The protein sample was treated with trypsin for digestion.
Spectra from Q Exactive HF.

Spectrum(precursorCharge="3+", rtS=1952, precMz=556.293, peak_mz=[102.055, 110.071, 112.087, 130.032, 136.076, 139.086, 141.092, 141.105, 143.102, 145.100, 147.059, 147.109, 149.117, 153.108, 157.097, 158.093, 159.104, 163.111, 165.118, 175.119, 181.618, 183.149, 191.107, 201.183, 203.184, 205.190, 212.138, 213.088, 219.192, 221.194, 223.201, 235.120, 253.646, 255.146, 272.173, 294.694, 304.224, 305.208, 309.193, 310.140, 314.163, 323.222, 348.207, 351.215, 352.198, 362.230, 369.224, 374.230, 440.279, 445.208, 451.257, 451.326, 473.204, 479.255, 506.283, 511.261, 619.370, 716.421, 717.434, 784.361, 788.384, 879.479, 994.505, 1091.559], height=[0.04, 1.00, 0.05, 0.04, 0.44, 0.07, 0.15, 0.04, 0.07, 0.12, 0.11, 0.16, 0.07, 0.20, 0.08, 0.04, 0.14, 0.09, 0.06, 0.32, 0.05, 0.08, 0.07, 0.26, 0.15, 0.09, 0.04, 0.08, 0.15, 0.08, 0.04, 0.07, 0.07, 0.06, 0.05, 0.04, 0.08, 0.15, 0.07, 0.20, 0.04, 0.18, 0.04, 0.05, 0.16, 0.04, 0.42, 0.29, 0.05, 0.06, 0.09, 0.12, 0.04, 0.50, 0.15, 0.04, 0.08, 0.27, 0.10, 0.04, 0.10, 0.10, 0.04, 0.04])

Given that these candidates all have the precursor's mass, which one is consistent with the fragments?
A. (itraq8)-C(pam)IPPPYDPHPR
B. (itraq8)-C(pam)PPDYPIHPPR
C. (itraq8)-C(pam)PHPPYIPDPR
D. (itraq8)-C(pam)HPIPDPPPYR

Best fit: B
Match counts for b and y ions: 6 for A, 12 for B, 4 for C and 2 for D.

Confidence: 90%
Assignments: y1 (175.12), y2 (272.17), y3 (369.22), y4 (506.28), y4++ (253.65), y5 (619.37), y6 (716.42), y7 (879.48), y8 (994.51), y9 (1091.56), b1 (479.26), b4 (788.38), y1-NH3 (158.09), y2-NH3 (255.15), y3-H2O (351.22), y3-NH3 (352.20), a1 (451.26), internal PD (213.09), internal HP (235.12), internal PPD (310.14), internal PPDY (473.20), immonium H (110.07), immonium R-NH3 (112.09), immonium Y (136.08)